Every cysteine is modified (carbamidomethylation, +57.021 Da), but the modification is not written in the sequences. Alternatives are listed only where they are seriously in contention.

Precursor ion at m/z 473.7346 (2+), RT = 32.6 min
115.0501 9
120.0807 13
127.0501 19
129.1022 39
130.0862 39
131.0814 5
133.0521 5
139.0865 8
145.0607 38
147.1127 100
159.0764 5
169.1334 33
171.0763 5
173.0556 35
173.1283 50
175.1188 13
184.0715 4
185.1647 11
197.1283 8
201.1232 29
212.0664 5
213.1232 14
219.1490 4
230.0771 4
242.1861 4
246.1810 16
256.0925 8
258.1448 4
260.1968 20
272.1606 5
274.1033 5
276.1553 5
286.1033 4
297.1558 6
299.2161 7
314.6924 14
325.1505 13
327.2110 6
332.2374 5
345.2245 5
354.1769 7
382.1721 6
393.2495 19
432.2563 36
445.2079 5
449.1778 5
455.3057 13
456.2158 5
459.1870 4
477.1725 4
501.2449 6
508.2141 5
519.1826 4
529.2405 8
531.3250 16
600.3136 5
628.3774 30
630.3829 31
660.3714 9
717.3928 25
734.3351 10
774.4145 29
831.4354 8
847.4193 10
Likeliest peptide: DGGGD(-18.01)VAFVK
Match confidence: fairly high
Monoisotopic mass: 945.4556 Da | Mass error: -1.0 ppm | Explained intensity: 43% | Cleavages seen: 7 of 9 | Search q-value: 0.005 | Measured neutral mass: 945.455 Da | Order taken from the database: D5-A7
Ions assigned: {"120.0807": "immonium F", "129.1022": "y1-H2O", "130.0862": "y1-NH3", "145.0607": "a2", "147.1127": "y1", "173.0556": "b2", "212.0664": "b3-H2O", "230.0771": "b3", "246.1810": "y2", "325.1505": "int(GD(-18.01)VA)", "393.2495": "y3", "660.3714": "y6", "717.3928": "y7", "774.4145": "y8", "831.4354": "y9"}

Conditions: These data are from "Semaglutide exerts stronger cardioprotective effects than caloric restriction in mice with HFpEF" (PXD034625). Sample species: Mus musculus. Proteins from plasma digested with trypsin, peptides fractionated offline (Dionex Ultimate 3000), separated by Easy-nLC 1200 and measured on Orbitrap Exploris 480 or Q Exactive HF; DDA library runs, DIA for samples. The sample: material: blood plasma. Digestion: trypsin. Ions fragmented via HCD.